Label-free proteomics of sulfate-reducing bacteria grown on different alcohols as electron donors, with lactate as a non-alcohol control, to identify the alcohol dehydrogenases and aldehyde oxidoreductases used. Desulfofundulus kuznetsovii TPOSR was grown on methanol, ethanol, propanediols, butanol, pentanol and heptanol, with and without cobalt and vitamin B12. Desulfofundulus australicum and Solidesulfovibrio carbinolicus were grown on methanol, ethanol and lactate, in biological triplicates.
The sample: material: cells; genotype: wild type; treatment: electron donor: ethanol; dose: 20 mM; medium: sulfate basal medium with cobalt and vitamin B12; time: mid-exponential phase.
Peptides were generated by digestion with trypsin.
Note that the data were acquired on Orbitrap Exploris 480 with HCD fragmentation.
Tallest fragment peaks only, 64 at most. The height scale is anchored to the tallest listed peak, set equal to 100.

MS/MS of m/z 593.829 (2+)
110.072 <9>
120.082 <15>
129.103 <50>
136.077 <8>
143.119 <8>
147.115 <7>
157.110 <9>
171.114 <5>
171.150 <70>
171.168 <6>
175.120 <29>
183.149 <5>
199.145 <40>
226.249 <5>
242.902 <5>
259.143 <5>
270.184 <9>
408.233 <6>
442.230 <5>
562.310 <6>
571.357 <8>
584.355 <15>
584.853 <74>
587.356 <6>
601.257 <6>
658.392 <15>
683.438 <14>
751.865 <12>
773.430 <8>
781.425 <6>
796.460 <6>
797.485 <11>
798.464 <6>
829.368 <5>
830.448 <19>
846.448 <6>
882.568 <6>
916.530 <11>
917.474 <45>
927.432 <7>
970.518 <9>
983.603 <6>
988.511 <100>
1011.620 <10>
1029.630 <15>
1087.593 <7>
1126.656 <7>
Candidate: VVASGDAEALVR
Estimated probability: 99%
Other contenders: none
Modifications: none | Calculated mass: 1185.6354 Da | Share of listed intensity explained: 50% | Cleavages seen: 8 of 11 | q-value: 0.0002 | Measured neutral mass: 1185.643 Da | Residues whose order the peaks leave open: E8-V11
Peaks accounted for: internal VA-28 (143.119) | y1-18 (157.110) | internal VA (171.114) | a2 (171.150) | y1 (175.120) | b2 (199.145) | b3 (270.184) | y5 (587.356) | y6 (658.392) | y7 (773.430) | y8 (830.448) | y9 (917.474) | y10 (988.511) | y11 (1087.593)